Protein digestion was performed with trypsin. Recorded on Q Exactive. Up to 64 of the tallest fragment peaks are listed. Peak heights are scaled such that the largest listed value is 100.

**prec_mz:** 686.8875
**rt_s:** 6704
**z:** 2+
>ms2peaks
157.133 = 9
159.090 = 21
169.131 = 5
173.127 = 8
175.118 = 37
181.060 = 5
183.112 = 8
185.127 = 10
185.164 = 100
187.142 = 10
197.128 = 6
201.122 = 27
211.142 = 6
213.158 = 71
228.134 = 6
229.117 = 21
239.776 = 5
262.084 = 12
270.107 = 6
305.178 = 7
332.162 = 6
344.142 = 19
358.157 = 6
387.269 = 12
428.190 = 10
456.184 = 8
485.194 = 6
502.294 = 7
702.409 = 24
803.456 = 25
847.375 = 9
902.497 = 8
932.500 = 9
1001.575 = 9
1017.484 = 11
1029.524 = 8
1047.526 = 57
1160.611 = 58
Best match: LVIDETSLDLVR
How sure: 0.99
Chemical formula: C60H105N15O21
Cleavages seen: 8 of 11
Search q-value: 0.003
Fragment annotation:
- 173.127: int. SL-CO
- 175.118: y1
- 183.112: int. SL-H2O
- 185.164: a2
- 201.122: int. SL
- 213.158: b2
- 229.117: int. ID
- 358.157: int. IDE
- 387.269: y3
- 502.294: y4
- 702.409: y6
- 803.456: y7
- 932.500: y8
- 1029.524: y9-H2O
- 1047.526: y9
- 1160.611: y10